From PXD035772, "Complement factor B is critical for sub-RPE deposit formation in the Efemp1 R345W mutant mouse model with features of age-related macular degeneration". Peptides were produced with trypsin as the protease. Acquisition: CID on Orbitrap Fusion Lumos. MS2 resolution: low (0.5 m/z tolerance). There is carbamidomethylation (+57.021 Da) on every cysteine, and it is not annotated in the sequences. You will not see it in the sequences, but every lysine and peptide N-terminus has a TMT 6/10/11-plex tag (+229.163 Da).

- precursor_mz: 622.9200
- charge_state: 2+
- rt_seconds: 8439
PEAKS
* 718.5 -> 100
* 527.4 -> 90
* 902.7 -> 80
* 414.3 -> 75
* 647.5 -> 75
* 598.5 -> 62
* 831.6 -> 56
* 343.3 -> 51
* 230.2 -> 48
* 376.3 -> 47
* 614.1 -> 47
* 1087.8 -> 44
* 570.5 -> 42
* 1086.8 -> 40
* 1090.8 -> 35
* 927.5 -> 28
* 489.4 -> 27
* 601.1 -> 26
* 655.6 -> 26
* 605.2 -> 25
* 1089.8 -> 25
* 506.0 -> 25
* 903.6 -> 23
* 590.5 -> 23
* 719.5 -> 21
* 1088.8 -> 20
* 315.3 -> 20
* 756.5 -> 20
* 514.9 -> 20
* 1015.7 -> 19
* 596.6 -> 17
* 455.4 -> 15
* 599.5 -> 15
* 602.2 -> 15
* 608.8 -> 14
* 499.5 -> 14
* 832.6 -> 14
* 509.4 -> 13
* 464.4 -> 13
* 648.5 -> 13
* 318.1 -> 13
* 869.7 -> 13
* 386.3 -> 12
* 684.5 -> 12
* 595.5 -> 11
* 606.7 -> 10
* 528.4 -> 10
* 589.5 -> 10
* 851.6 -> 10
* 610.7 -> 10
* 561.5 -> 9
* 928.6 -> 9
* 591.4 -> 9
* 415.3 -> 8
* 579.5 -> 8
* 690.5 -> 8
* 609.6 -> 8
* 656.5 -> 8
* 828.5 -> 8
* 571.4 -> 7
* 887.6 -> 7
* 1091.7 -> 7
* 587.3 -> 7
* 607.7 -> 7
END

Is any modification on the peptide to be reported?
No, nothing to report.

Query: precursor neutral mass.
First m/z − 1.00728, then × 2: 1243.825 Da.

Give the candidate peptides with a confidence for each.
  LALQTLK | firm, 99%

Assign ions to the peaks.
a1 315.3 | b1 343.3 | y1 376.3 | a2 386.3 | b2 414.3 | b2 isotope 415.3 | y2 489.4 | a3 499.5 | b3-H2O 509.4 | b3 527.4 | b3 isotope 528.4 | y3 590.5 | y3 isotope 591.4 | precursor-H2O++ 614.1 | b4 655.6 | b4 isotope 656.5 | y4 718.5 | y4 isotope 719.5 | b5 756.5 | y5 831.6 | y5 isotope 832.6 | b6-H2O 851.6 | b6 869.7 | y6 902.7 | y6 isotope 903.6

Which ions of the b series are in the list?
b1, b2, b3, b4, b5 and b6.

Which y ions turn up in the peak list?
y1, y2, y3, y4, y5 and y6.